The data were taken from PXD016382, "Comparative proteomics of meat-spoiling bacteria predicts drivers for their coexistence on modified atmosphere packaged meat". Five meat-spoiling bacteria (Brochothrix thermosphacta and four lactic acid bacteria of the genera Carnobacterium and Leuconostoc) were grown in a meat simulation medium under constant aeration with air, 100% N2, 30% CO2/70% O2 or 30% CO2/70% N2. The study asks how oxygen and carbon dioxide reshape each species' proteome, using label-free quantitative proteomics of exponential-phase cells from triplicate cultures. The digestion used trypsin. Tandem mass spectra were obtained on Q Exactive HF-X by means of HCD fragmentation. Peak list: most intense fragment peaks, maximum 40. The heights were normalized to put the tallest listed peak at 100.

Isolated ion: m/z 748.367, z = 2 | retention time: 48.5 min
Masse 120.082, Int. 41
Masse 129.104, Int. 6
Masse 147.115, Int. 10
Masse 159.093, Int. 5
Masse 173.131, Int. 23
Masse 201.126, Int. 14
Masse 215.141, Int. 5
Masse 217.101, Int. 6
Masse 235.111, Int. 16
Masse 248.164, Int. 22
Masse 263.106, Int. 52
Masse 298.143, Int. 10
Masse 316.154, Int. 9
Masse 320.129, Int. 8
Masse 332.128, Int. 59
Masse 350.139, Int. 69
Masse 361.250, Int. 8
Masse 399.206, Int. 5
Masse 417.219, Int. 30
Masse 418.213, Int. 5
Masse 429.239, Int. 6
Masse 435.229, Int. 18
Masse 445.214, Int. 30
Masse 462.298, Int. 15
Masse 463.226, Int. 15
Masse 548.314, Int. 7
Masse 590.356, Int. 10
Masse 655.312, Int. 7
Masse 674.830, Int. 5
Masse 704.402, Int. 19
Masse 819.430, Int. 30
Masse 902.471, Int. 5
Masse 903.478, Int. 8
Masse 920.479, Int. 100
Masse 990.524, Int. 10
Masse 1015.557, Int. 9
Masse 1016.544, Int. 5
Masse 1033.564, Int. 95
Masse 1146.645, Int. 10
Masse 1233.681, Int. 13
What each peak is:
- Imm-F, 120.082
- y1-H2O, 129.104
- y1, 147.115
- Imm-W, 159.093
- y3-NH3, 316.154
- b3, 320.129
- y4-NH3, 429.239
- y12²⁺, 674.830
- y9, 990.524
Suggested sequence: FGDWSDVDKLADK (good, 90%)
Modifications: none
Calculated monoisotopic mass: 1494.6991 Da
Explained intensity: 12%
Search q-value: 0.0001
Neutral mass: 1494.719 Da
Residues whose order the peaks leave open: G2-D3, S5-D12
Apparently also in the isolation window: FDSILTDNGATITK/2 at m/z 748.40, with y2 248.164, b2 263.106, b3 350.139, y3 361.250, y4 462.298, b4 463.226, y6 590.356, y7 704.402, y8 819.430, y9 920.479, y10 1033.564, y11 1146.645, y12 1233.681